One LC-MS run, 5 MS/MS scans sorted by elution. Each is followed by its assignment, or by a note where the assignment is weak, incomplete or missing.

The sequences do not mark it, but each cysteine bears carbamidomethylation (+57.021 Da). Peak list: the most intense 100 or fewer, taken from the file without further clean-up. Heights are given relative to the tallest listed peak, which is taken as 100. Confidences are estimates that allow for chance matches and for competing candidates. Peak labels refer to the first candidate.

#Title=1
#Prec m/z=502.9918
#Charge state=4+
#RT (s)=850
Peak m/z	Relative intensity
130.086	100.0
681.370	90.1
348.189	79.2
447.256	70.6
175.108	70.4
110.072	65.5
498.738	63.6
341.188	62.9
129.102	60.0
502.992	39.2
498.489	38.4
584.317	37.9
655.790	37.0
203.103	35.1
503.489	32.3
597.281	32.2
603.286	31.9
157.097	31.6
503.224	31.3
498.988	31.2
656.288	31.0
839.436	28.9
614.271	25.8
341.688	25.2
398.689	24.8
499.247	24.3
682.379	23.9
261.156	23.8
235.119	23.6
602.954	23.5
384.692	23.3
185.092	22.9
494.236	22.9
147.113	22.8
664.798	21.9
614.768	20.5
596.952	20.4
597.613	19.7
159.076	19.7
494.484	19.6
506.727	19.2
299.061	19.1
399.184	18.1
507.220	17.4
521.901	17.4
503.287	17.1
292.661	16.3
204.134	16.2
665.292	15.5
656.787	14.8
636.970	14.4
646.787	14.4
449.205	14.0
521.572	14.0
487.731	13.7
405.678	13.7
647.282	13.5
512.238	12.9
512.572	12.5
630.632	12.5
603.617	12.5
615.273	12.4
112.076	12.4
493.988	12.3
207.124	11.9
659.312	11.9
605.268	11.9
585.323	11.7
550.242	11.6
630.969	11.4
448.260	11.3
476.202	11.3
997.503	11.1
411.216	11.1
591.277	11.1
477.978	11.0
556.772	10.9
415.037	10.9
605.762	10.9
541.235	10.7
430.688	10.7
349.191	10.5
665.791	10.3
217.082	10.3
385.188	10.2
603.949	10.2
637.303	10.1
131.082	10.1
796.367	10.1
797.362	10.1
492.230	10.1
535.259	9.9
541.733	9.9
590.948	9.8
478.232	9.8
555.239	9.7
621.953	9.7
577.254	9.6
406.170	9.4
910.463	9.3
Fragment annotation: y1 147.113 | y2 204.134 | y3 261.156 | y3++ 131.082 | y4 348.189 | y5 447.256 | y6 584.317 | y6++ 292.661 | y7 681.370 | y7++ 341.188 | y9 839.436 | y10 910.463 | y11 997.503 | y12++ 556.772 | y18+++ 602.954 | b2 203.103 | b6 659.312 | b7 796.367 | b7++ 398.689 | b9++ 506.727 | b10++ 550.242 | b12++ 614.271 | b13++ 664.798 | b15+++ 521.572 | y1-H2O 129.102 | y1-NH3 130.086 | y9-H2O++ 411.216 | b2-H2O 185.092 | b10-H2O++ 541.235 | b11-NH3++ 577.254 | b12-H2O++ 605.268 | b13-H2O++ 655.790 | a2 175.108 | parent-H2O++++ 498.489 | parent-NH3++++ 498.738 | parent++++ 502.992 | int SA 159.076 | int PH-CO 207.124 | int TD 217.082 | int PH 235.119 | int PHVSGG 535.259 | imm(H) 110.072 | y7++ isotope 341.688 | y4 isotope 349.191 | y5 isotope 448.260 | parent-NH3++++ isotope 498.988 | b15+++ isotope 521.901 | b10-H2O++ isotope 541.733 | y6 isotope 585.323 | y18+++ isotope 603.286 | y18+++ 2nd isotope 603.617 | y18+++ 3rd isotope 603.949 | b12++ isotope 614.768 | b12++ 2nd isotope 615.273 | b13-H2O++ isotope 656.288 | b13-H2O++ 2nd isotope 656.787 | y7 isotope 682.379
Ranked matches:
1. TTANRN(deam)HTDSAGTPHVSGGK - 0.60
2. TTAN(deam)RNHTDSAGTPHVSGGK - 0.40
The site of the modification is ambiguous.
Protein: Sickle tail protein homolog (KIAA1217, Q5T5P2); Position in protein: 601-620; Precursor neutral mass: 2007.938 Da

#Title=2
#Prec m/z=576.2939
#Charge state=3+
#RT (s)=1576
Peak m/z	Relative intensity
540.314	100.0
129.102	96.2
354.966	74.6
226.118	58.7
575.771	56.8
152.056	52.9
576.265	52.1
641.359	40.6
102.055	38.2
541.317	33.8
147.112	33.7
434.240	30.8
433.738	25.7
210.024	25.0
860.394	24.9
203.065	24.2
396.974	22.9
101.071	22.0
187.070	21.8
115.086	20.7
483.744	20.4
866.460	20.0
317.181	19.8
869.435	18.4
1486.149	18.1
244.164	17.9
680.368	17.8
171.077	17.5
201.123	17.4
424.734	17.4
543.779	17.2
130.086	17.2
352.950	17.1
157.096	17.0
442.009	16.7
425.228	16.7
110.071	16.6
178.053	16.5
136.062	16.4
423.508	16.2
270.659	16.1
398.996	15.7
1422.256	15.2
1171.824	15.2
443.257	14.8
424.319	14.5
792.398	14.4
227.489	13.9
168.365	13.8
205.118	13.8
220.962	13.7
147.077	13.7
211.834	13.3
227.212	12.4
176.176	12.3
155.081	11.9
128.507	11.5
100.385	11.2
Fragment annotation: y1 147.112 | y4 443.257 | y5 540.314 | y5++ 270.659 | y6 641.359 | y8 866.460 | y8++ 433.738 | b2 187.070 | b8 860.394 | y1-H2O 129.102 | y1-NH3 130.086 | y8-H2O++ 424.734 | y8-NH3++ 425.228 | imm(Q) 101.071 | imm(E) 102.055 | y8++ isotope 434.240 | y5 isotope 541.317
Ranked matches:
1. GEKELSSEPQTPPAQK with an M+1 precursor - 0.90
Monoisotopic mass: 1724.8581 Da; Explained intensity: 39%; Protein: Microtubule-associated protein 1A (MAP1A, P78559); Position in protein: 494-509; Precursor neutral mass: 1725.860 Da (M+1 peak)

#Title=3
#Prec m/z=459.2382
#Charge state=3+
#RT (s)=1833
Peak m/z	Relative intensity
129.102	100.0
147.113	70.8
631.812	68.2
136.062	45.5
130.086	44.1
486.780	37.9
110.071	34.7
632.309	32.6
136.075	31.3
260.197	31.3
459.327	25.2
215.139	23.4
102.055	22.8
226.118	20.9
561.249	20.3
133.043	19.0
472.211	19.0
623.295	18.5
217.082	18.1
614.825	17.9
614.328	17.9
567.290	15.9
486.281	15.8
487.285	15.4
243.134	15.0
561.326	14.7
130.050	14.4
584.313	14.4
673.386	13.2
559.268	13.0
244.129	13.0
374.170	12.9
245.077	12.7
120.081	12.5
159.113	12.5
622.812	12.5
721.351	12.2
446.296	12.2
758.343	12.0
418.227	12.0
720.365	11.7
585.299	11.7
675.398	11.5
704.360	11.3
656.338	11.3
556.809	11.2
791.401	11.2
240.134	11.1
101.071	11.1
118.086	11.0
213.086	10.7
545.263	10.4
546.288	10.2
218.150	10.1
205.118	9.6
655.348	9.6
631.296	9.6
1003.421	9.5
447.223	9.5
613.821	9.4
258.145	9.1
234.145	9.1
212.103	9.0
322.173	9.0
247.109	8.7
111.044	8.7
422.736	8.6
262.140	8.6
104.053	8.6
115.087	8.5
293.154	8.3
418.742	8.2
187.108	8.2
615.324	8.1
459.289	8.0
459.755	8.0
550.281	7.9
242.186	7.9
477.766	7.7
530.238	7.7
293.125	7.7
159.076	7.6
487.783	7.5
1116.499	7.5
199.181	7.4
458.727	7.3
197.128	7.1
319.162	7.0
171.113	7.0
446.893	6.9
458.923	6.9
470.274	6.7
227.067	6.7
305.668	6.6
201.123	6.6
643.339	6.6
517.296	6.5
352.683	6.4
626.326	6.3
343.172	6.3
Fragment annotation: y1 147.113 | y2 260.197 | y4 446.296 | y5 561.326 | y6 721.351 | y10++ 567.290 | y11++ 631.812 | b2 243.134 | b4 470.274 | b5 584.313 | b6 655.348 | b10 1116.499 | y1-H2O 129.102 | y1-NH3 130.086 | y2-H2O 242.186 | y11-H2O++ 622.812 | y11-NH3++ 623.295 | a2 215.139 | imm(E) 102.055 | imm(C(cam)) 133.043 | y11++ isotope 632.309
Ranked matches:
1. IERANACN(deam)SVIK - 0.95
Monoisotopic mass: 1374.6925 Da; Error: +0.2 ppm; Explained intensity: 37%; Protein: Sarcoplasmic/endoplasmic reticulum calcium ATPase 2 (ATP2A2, P16615); Position in protein: 465-476; Precursor neutral mass: 1374.693 Da

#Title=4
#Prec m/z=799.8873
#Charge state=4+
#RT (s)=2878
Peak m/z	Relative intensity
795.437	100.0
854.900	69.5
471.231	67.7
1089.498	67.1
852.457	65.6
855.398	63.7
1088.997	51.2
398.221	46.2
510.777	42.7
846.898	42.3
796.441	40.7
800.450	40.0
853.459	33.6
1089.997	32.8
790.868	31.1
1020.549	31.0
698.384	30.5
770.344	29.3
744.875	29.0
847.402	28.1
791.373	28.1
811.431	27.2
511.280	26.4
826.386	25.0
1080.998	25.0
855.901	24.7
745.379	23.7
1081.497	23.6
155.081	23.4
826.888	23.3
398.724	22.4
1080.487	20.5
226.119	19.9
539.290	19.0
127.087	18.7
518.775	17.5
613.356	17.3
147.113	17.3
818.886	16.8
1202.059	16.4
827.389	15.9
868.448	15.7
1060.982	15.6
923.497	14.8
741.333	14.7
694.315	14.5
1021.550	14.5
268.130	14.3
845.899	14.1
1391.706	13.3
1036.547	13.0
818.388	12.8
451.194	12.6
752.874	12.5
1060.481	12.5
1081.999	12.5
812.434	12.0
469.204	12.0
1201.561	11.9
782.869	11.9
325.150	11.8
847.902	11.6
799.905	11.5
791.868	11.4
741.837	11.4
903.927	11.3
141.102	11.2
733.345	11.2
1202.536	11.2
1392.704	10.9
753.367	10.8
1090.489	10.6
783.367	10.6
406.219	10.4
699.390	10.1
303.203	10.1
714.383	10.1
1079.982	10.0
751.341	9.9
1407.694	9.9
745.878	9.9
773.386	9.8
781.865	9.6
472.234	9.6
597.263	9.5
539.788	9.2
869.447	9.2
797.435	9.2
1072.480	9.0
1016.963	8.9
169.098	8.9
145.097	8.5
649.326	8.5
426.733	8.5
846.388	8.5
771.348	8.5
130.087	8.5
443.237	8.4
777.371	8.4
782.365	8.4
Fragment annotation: y1 147.113 | y3 303.203 | y7 698.384 | y8 795.437 | y8++ 398.221 | y9 852.457 | y9++ 426.733 | y10 923.497 | y11 1020.549 | y11++ 510.777 | y12++ 539.290 | y17++ 744.875 | y18++ 773.386 | y34++++ 753.367 | b5 471.231 | b8 770.344 | b16++ 741.333 | b17++ 790.868 | b18++ 826.386 | b19++ 854.900 | b23++ 1016.963 | b24++ 1060.481 | b25++ 1088.997 | b28++ 1201.561 | y1-NH3 130.087 | b17-H2O++ 781.865 | b19-H2O++ 845.899 | b19-NH3++ 846.388 | b25-H2O++ 1079.982 | b25-NH3++ 1080.487 | a5 443.237 | int GP-CO 127.087 | int PA-CO 141.102 | int GP 155.081 | int PA 169.098 | int PQ 226.119 | int GPP(ox) 268.130 | int GPP(ox)G 325.150 | int PP(ox)GGSG 469.204 | y8++ isotope 398.724 | b5 isotope 472.234 | y11++ isotope 511.280 | y12++ isotope 539.788 | y7 isotope 699.390 | b16++ isotope 741.837 | y17++ isotope 745.379 | y17++ 2nd isotope 745.878 | b8 isotope 771.348 | b17-H2O++ isotope 782.365 | b17-H2O++ 2nd isotope 782.869 | b17-H2O++ 3rd isotope 783.367 | b17++ isotope 791.373 | b17++ 2nd isotope 791.868 | y8 isotope 796.441 | b18++ isotope 826.888 | b18++ 2nd isotope 827.389 | y9 isotope 853.459 | b19++ isotope 855.398 | b19++ 2nd isotope 855.901 | y11 isotope 1021.550 | b24++ isotope 1060.982 | b25-NH3++ isotope 1080.998 | b25-NH3++ 2nd isotope 1081.497 | b25-NH3++ 3rd isotope 1081.999 | b25++ isotope 1089.498 | b25++ 2nd isotope 1089.997 | b25++ 3rd isotope 1090.489 | b28++ isotope 1202.059
Ranked matches:
1. GERGAP(ox)GEKGEGGP(ox)P(ox)GVAGPP(ox)GGSGPAGPP(ox)GPQGVK - 0.75
Precursor neutral mass: 3195.520 Da

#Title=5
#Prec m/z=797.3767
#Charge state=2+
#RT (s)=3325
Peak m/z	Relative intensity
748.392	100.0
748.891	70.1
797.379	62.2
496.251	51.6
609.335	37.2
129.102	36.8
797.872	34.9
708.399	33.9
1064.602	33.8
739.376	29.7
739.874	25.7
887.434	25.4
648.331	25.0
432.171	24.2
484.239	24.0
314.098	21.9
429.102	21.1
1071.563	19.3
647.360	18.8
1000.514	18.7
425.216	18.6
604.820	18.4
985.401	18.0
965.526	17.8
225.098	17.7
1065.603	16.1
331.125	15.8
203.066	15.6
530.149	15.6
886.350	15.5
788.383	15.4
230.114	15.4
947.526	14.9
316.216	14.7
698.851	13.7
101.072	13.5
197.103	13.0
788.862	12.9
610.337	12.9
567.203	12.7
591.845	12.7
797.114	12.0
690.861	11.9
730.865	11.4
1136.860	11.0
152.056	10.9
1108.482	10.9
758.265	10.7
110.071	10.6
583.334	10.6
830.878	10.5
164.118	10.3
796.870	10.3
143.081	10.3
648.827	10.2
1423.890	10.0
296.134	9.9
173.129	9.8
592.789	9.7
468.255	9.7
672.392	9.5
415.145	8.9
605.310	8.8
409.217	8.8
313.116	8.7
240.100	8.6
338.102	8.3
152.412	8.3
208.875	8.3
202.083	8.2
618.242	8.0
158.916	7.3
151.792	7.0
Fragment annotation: y3 429.102 | y4 530.149 | y6 758.265 | y7 886.350 | b4 425.216 | b5 496.251 | b6 609.335 | b7 708.399 | b9 965.526 | b10 1064.602 | b11++ 583.334 | b12++ 647.360 | b13++ 730.865 | y2-H3PO4 203.066 | y3-H3PO4 331.125 | y4-H3PO4 432.171 | y8-H3PO4 887.434 | y9-H3PO4 1000.514 | y10-H3PO4 1071.563 | y11-H3PO4++ 604.820 | y12-H3PO4++ 648.331 | y13-H3PO4++ 698.851 | b9-H2O 947.526 | a2 173.129 | a5 468.255 | parent-H3PO4++ 748.392 | parent-H2O++ 788.383 | parent-NH3++ 788.862 | parent++ 797.379 | int SH-CO 197.103 | int SH 225.098 | int TQ 230.114 | int SHA 296.134 | int SHAI 409.217 | imm(Q) 101.072 | imm(H) 110.071 | b6 isotope 610.337 | y12-H3PO4++ isotope 648.827 | parent-H3PO4++ isotope 748.891 | b10 isotope 1065.603
Ranked matches:
1. VTSHAIVKEVTQS(ph)D - 0.98
Monoisotopic mass: 1592.7447 Da; Error: -3.7 ppm; Explained intensity: 67%; Protein: Neurofilament medium polypeptide (NEFM, P07197); Position in protein: 903-916; Precursor neutral mass: 1592.739 Da

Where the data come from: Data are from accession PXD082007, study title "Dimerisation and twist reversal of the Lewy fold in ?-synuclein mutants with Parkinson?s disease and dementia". Sample source (organism): Homo sapiens. Experimental condition: material: brain; extract: sarkosyl-insoluble fraction; method: label-free LC-MS/MS, Q Exactive Plus. Proteolysis was carried out with trypsin. Tandem mass spectra were obtained by HCD.